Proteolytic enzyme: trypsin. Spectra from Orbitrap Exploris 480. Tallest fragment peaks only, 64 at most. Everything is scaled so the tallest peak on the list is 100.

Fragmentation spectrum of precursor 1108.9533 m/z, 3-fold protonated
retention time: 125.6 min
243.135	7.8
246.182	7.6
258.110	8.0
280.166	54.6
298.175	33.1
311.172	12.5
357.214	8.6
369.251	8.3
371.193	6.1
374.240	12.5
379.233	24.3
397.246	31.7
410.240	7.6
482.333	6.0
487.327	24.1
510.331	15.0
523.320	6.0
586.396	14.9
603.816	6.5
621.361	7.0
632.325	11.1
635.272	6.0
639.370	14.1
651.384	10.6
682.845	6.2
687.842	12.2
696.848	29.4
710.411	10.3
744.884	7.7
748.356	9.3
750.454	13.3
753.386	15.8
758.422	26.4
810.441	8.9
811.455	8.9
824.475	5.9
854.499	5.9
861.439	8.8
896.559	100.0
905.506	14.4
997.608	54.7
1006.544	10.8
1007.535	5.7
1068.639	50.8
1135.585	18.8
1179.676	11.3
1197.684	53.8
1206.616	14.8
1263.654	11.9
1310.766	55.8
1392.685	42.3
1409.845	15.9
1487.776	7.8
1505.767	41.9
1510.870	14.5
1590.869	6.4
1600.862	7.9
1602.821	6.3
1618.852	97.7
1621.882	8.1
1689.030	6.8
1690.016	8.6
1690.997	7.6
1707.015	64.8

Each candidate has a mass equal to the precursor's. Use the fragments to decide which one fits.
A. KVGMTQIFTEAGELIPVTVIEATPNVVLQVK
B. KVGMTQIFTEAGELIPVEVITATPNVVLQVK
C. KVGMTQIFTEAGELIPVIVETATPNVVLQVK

A, which is KVGMTQIFTEAGELIPVTVIEATPNVVLQVK. The number of matched b and y ions is 25 for A, 22 for B and 22 for C.

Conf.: very strong, 99%
Annotated peaks:
- y8, 896.559
- b15, 1618.852
- y16, 1707.015
- y12, 1310.766
- y9, 997.608
- internal-PVT-H2O, 280.166
- y11, 1197.684
- y10, 1068.639
- b13, 1392.685
- b14, 1505.767
- internal-PVT, 298.175
- internal-PVTV, 397.246
- b13²⁺, 696.848
- b7, 758.422
- y4, 487.327
- b10, 1135.585
- y13, 1409.845
- b14²⁺, 753.386
- internal-PVTVI, 510.331
- y5, 586.396
- b11, 1206.616
- y14, 1510.870
- b8, 905.506
- internal-PVTVIE, 639.370
- y3, 374.240
- internal-PNV, 311.172
- b13-H2O²⁺, 687.842
- b12, 1263.654
- y11-H2O, 1179.676
- b12²⁺, 632.325
- b9, 1006.544
- internal-PNVVLQ, 651.384
- y3-NH3, 357.214
- internal-EAG, 258.110
- b15-H2O, 1600.862
- b14-H2O, 1487.776
- internal-EL, 243.135
- b14-NH3²⁺, 744.884
- internal-PNVV, 410.240
- y2, 246.182
- b11²⁺, 603.816
- a15, 1590.869
- internal-AGEL, 371.193